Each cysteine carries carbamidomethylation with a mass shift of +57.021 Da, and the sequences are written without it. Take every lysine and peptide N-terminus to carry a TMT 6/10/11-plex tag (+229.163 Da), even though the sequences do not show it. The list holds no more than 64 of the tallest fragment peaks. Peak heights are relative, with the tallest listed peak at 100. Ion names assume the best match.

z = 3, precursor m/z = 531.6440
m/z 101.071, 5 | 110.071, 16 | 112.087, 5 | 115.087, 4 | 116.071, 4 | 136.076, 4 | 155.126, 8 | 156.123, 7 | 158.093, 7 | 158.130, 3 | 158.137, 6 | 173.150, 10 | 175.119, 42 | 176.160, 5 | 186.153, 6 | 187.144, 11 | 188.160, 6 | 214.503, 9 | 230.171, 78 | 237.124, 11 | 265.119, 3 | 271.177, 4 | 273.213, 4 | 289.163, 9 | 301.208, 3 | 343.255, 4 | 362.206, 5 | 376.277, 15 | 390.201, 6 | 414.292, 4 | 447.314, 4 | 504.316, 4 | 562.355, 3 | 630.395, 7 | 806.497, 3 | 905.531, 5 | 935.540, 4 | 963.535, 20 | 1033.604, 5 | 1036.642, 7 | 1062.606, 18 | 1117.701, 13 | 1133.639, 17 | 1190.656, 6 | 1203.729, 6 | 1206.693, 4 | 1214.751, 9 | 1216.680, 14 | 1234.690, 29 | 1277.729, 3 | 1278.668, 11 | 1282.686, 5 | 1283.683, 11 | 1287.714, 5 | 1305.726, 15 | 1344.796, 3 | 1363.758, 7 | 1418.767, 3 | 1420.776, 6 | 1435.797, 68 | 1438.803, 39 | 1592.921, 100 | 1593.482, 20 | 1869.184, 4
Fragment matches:
175.12,y1 +R
630.40,y6
1203.73,y9 +SKE
390.20,b1 +C
963.54,b4 +SKE
1062.61,b5 +V
1133.64,b6 +A
1234.69,b7 +T
1305.73,b8 +A
158.09,y1-17
271.18,y2-17
1216.68,b7-18
1287.71,b8-18
362.21,a1
806.50,a3
935.54,a4
1206.69,a7
1277.73,a8
1592.92,precursor
112.09,imm R-17
230.17,cleaved tag
Peptide candidates:
1) CSKEVATAIR, probability 99%
Modifications: only the fixed ones | Monoisotopic mass: 1591.9122 Da | Error: -1.2 ppm | Organism: Homo sapiens | Order not shown by the fragments: S2-E4

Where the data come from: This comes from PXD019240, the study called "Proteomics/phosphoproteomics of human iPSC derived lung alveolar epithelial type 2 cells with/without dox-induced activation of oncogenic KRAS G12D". The sample material stems from Homo sapiens. Recorded for this sample: strain: iPSC line with NKX2-1 GFP and SFTPC tdTomato reporters; material: iPSC-derived alveolar epithelial type 2 cells; genotype: doxycycline-inducible KRAS G12D in AAVS1; extract: whole proteome; tmt mix: doxycycline vs vehicle. The protease here was trypsin. The data come from Q Exactive HF-X. Fragment peaks have been charge-reduced to 1+ wherever their charge could be determined.